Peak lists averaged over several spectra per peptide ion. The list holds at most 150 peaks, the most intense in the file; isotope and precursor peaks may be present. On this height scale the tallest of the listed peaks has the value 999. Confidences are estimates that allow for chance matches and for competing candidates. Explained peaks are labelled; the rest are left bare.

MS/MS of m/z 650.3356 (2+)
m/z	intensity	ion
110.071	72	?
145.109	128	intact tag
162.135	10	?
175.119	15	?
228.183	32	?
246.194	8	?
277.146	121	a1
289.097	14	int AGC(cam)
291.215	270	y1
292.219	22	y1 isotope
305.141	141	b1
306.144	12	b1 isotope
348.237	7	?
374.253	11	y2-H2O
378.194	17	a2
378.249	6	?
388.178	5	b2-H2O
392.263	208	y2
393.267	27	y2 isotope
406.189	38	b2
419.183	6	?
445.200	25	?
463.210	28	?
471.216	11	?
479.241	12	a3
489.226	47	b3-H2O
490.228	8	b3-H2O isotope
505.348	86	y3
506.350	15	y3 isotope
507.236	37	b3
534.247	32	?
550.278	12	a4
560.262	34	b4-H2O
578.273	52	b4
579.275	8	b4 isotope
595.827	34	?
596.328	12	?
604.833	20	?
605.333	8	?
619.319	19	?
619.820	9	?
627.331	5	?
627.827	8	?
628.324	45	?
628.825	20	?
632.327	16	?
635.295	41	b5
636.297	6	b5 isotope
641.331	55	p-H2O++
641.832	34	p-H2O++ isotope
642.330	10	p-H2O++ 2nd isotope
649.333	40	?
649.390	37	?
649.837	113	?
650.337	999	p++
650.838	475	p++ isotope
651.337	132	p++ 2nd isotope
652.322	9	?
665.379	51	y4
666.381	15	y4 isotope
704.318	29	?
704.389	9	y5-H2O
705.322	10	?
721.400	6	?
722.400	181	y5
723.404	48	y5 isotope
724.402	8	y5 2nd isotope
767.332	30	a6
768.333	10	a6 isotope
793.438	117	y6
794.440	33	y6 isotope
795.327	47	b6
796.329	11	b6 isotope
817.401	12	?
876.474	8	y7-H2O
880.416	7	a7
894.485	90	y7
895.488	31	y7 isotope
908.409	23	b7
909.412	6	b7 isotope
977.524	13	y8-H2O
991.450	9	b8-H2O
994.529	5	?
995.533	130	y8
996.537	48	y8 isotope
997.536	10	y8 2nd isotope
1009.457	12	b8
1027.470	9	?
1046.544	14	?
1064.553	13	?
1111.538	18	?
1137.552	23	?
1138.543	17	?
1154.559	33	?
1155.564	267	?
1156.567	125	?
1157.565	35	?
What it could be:
- (itraq4)-C(cam)TTAGC(cam)LTK(itraq4) (confidence 99%)
PTMs: an iTRAQ 4-plex tag on the N-terminus, carbamidomethylation on C1, carbamidomethylation on C6 and an iTRAQ 4-plex tag on K9
Formula: C47[13C]6H94N14[15N]2O17S2
Theoretical neutral mass: 1298.6566 Da
Taxon: Plasmodium falciparum
Order not shown by the fragments: none

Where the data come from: Sampled organism(s): Plasmodium falciparum. Which fragmentation method? HCD.